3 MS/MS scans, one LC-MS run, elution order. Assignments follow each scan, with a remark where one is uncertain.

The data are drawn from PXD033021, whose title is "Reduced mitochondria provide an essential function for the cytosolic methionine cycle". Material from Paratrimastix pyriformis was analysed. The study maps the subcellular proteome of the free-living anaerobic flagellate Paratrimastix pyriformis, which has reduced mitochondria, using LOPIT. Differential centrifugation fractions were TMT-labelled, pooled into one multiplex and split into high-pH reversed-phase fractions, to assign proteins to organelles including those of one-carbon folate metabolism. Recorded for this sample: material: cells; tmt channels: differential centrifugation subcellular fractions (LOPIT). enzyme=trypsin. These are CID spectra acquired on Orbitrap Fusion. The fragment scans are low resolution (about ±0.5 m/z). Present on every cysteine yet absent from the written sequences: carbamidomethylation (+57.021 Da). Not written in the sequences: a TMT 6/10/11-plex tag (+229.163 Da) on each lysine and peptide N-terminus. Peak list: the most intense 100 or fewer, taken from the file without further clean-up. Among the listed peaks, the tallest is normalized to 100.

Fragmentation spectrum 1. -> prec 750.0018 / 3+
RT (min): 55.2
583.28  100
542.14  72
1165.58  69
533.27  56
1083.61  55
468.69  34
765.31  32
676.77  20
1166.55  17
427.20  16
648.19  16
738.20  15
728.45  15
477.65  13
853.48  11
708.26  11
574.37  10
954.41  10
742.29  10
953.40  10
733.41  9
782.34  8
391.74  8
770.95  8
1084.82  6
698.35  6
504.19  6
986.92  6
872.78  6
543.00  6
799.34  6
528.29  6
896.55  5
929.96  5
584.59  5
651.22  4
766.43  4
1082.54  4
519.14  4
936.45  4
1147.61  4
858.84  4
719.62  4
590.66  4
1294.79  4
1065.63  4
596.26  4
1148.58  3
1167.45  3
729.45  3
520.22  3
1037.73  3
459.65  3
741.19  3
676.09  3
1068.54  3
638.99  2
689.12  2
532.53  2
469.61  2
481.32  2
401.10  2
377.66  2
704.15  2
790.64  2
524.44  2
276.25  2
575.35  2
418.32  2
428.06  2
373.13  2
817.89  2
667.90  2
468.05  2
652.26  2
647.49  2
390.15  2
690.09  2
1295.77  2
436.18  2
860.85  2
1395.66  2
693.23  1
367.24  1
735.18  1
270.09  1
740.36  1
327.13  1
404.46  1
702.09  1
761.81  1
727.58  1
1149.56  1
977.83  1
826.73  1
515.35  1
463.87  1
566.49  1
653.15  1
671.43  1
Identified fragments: 504.19 is y4; 651.22 is y5 +F; 708.26 is y6 +G; 765.31 is y7 +G; 953.40 is y9 +GM; 1068.54 is y10 +D; 1165.58 is y11 +P; 583.28 is y11^2+; 698.35 is y13^2+ +TE; 481.32 is b2 +HN; 596.26 is b3 +N[Deamidated]; 782.34 is b5 +GE; 391.74 is b5^2+; 853.48 is b6 +A; 427.20 is b6^2+; 954.41 is b7 +T; 1083.61 is b8 +E; 542.14 is b8^2+; 590.66 is b9^2+ +P; 676.77 is b11^2+ +DG; 742.29 is b12^2+ +M; 770.95 is b13^2+ +G; 799.34 is b14^2+ +G; 872.78 is b15^2+ +F; 929.96 is b16^2+ +N; 986.92 is b17^2+ +N; 574.37 is y11-H2O^2+; 733.41 is b12-H2O^2+; 477.65 is y9^2+ or b7^2+; 648.19 is b10^2+ or y12^2+; 652.26 is y5 isotope; 766.43 is y7 isotope; 1166.55 is y11 isotope
Proposed peptide: HNN[Deamidated]GEATEPDGMGGFNNTR
P(correct): 95%
Competing matches: HN[Deamidated]NGEATEPDGMGGFNNTR (5%)
PTMs: deamidation on N3
Monoisotopic mass: 2246.9814 Da
Protein match: AMP-activated protein kinase glycogen-binding domain-containing protein (PAPYR_6562, A0ABQ8UGH8)
Order not shown by the fragments: H1-N2, G4-E5, T18-R19

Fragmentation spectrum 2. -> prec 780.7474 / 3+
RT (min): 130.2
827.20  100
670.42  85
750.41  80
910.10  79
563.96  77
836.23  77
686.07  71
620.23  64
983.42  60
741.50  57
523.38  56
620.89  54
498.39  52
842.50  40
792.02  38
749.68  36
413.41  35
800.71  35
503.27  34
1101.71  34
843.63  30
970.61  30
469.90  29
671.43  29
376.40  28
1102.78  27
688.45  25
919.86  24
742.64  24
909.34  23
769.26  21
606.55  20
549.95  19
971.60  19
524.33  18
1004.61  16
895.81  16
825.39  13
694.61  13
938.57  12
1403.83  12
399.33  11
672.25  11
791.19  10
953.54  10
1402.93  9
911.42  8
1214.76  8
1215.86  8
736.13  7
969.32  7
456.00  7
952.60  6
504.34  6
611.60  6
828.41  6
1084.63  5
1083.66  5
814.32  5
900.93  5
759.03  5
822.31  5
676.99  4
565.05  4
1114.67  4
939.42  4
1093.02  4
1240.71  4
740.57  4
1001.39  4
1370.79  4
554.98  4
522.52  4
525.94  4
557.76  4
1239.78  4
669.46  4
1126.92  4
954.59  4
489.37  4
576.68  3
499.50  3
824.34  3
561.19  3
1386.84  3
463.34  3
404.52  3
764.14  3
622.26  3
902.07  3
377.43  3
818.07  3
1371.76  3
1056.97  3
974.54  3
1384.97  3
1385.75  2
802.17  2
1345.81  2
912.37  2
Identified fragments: 376.40 is y1 +K; 523.38 is y2 +F; 670.42 is y3 +F; 741.50 is y4 +A; 842.50 is y5 +T; 970.61 is y6 +Q; 1101.71 is y7 +M; 1214.76 is y8 +I; 1345.81 is y9 +M; 1402.93 is y10 +G; 827.20 is y12^2+ +HI; 919.86 is y14^2+ +GQ; 503.27 is b3 +TGN[Deamidated]; 688.45 is b5 +GQ; 825.39 is b6 +H; 413.41 is b6^2+; 938.57 is b7 +I; 469.90 is b7^2+; 498.39 is b8^2+ +G; 563.96 is b9^2+ +M; 1239.78 is b10 +I; 620.23 is b10^2+; 1370.79 is b11 +M; 686.07 is b11^2+; 800.71 is b13^2+ +QT; 836.23 is b14^2+ +A; 909.34 is b15^2+ +F; 983.42 is b16^2+ +F; 952.60 is y6-H2O; 953.54 is y6-NH3; 1083.66 is y7-H2O; 1084.63 is y7-NH3; 749.68 is b12^2+ or y11-H2O^2+; 377.43 is y1 isotope; 504.34 is b3 isotope; 524.33 is y2 isotope; 671.43 is y3 isotope; 742.64 is y4 isotope; 939.42 is b7 isotope; 954.59 is y6-NH3 isotope; 971.60 is y6 isotope; 1102.78 is y7 isotope; 1215.86 is y8 isotope; 1371.76 is b11 isotope
Proposed peptide: TGN[Deamidated]GQHIGMIMQTAFFK
P(correct): 90%
Competing matches: nothing close
PTMs: deamidation on N3
Monoisotopic mass: 2339.2172 Da
Order not shown by the fragments: T1-N3, G4-Q5

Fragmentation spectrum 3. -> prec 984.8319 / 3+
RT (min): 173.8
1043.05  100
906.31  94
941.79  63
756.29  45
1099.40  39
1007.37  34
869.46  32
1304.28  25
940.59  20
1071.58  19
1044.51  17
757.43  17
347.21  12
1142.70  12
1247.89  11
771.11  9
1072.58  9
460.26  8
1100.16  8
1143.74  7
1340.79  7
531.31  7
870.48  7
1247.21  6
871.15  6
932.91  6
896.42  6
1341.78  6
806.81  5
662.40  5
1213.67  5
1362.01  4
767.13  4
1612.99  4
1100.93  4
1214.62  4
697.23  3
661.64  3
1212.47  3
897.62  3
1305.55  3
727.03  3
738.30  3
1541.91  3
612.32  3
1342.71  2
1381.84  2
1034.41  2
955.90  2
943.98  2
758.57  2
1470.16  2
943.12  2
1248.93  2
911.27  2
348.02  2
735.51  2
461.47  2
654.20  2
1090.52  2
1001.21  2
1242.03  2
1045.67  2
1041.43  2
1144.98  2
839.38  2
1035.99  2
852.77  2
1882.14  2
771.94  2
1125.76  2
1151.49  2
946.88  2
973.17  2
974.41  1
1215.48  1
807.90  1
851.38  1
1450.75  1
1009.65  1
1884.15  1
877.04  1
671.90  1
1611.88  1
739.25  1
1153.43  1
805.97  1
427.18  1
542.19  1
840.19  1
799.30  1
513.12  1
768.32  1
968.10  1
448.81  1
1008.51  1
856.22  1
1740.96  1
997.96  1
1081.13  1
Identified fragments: 347.21 is y3 +DGR; 460.26 is y4 +I; 531.31 is y5 +A; 756.29 is y8 +N[Ammonia-loss]GA; 869.46 is y9 +L; 940.59 is y10 +A; 1071.58 is y11 +M; 1142.70 is y12 +A; 1213.67 is y13 +A; 896.42 is b6; 1340.79 is b10; 771.11 is b12^2+ +EA; 1611.88 is b13 +A; 906.31 is b15^2+ +QA; 941.79 is b16^2+ +A; 1007.37 is b17^2+ +M; 1099.40 is b19^2+ +AL; 1247.21 is b23^2+; 738.30 is y8-H2O; 662.40 is y14-H2O^2+; 739.25 is y8-H2O isotope; 757.43 is y8 isotope; 897.62 is b6 isotope; 1072.58 is y11 isotope; 1143.74 is y12 isotope; 1214.62 is y13 isotope
Proposed peptide: GFGYIEFPTVEAAQAAMALN[Ammonia-loss]GAAIDGR
P(correct): 70%
Competing matches: nothing close